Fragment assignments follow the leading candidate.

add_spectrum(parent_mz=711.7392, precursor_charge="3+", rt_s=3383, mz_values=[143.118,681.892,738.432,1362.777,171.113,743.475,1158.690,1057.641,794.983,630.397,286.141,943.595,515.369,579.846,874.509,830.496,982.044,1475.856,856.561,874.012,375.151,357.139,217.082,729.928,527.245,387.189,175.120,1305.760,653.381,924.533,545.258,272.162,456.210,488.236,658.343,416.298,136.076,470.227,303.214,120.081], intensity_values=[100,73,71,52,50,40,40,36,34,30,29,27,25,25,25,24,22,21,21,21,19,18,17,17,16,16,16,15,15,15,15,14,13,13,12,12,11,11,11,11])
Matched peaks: 175.120 = y1 +R, 303.214 = y2 +K, 416.298 = y3 +I, 515.369 = y4 +V, 630.397 = y5 +D, 743.475 = y6 +L, 856.561 = y7 +L, 943.595 = y8 +S, 1057.641 = y9 +N, 1158.690 = y10 +T, 579.846 = y10 2+, 1305.760 = y11 +F, 653.381 = y11 2+, 1362.777 = y12 +G, 681.892 = y12 2+, 1475.856 = y13 +L, 738.432 = y13 2+, 794.983 = y14 2+ +I, 830.496 = y15 2+ +A, 874.012 = y16 2+ +S, 924.533 = y17 2+ +T, 982.044 = y18 2+ +D, 171.113 = b2 +GL, 286.141 = b3 +D, 387.189 = b4 +T, 545.258 = b6 +SA, 658.343 = b7 +I, 729.928 = y13-NH3 2+, 456.210 = b5-H2O, 527.245 = b6-H2O, 143.118 = a2, 217.082 = internal DT, 272.162 = internal SAI, 375.151 = internal DTSA, 120.081 = immonium F, 874.509 = y16 2+ isotope
Peptide matches:
- GLDTSAILGFTNSLLDVIKR | secure, 99%
Elemental formula: C95H161N25O30; Monoisotopic mass: 2132.1841 Da; Precursor mass error: +5.5 ppm; Bonds covered: 18 of 19; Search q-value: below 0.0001; Precursor neutral mass: 2132.196 Da; Order not shown by the fragments: G1-L2

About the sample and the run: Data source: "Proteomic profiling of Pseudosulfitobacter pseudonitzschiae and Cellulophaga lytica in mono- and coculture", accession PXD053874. Species listed for the study: Cellulophaga lytica and Pseudosulfitobacter pseudonitzschiae. Conditions of this sample: material: cells from agar colonies; medium: RMAR agar (1.2% agar). For digestion, trypsin was used. The instrument was Orbitrap Exploris 480, and the fragmentation method was HCD.